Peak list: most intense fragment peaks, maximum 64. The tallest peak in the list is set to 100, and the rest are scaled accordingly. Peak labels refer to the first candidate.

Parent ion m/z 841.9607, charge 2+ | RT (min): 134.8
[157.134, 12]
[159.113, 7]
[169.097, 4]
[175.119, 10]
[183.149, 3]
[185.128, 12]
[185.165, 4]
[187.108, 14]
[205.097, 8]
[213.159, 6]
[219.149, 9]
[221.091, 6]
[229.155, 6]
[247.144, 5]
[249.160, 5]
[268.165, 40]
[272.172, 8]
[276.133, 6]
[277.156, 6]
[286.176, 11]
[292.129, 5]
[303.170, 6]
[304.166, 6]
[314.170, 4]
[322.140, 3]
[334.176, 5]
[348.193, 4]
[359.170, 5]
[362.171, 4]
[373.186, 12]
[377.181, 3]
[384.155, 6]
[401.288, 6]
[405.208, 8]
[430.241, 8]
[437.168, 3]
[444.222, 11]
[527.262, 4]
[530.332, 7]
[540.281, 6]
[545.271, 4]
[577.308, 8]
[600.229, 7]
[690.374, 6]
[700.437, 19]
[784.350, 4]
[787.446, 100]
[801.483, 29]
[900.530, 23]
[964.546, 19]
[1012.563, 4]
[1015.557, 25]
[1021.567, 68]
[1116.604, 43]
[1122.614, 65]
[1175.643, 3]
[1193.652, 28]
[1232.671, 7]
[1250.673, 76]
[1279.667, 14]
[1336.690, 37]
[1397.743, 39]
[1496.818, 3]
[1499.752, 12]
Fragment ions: 175.119 [y1 +R]; 401.288 [y3 +LL]; 530.332 [y4 +E]; 700.437 [y6 +GI]; 801.483 [y7 +T]; 964.546 [y8 +Y]; 1021.567 [y9 +G]; 1122.614 [y10 +T]; 1193.652 [y11 +A]; 1250.673 [y12 +G]; 1397.743 [y13 +F]; 1496.818 [y14 +V]; 187.108 [b2 +VS]; 286.176 [b3 +V]; 1175.643 [y11-H2O]; 1232.671 [y12-H2O]; 690.374 [y13-H2O++]; 169.097 [b2-H2O]; 268.165 [b3-H2O]; 159.113 [a2]; 205.097 [int FG]; 219.149 [int VF-CO]; 221.091 [int GY]; 247.144 [int VF]; 276.133 [int FGA]; 304.166 [int VFG]; 322.140 [int TGY]; 334.176 [int SVF]; 377.181 [int FGAT]
Sequence: VSVFGATGYTGIELLR, 99%
Modifications: none
Share of listed intensity explained: 54%
Backbone bonds with an ion: 12 of 15
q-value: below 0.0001
From protein: N-acetyl-gamma-glutamyl-phosphate reductase (argC, O67724)
Protein's organism: Aquifex aeolicus
Precursor neutral mass: 1681.907 Da
Stretches of unproven order: V1-S2, G11-I12
Apparently also in the isolation window: ALYGYTDIPIFGTPR, 2+, precursor 842.44. Ions: 185.128 [b2]; 272.172 [y2]; 348.193 [b3]; 430.241 [y4]; 577.308 [y5]; 784.350 [b7]; 787.446 [y7]; 900.530 [y8]; 1015.557 [y9]; 1116.604 [y10]; 1279.667 [y11]; 1336.690 [y12]; 1499.752 [y13]

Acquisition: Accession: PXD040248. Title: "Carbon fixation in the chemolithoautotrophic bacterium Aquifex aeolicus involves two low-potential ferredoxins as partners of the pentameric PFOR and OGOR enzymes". Species sampled: Aquifex aeolicus. The sample: strain: VF5; material: cells; medium: SME mineral medium with thiosulfate under H2/CO2; time: late exponential phase; extract: total protein extract (5% SDS), S-Trap digestion. Peptides were produced with trypsin as the protease. Instrument and fragmentation method: Q Exactive, HCD.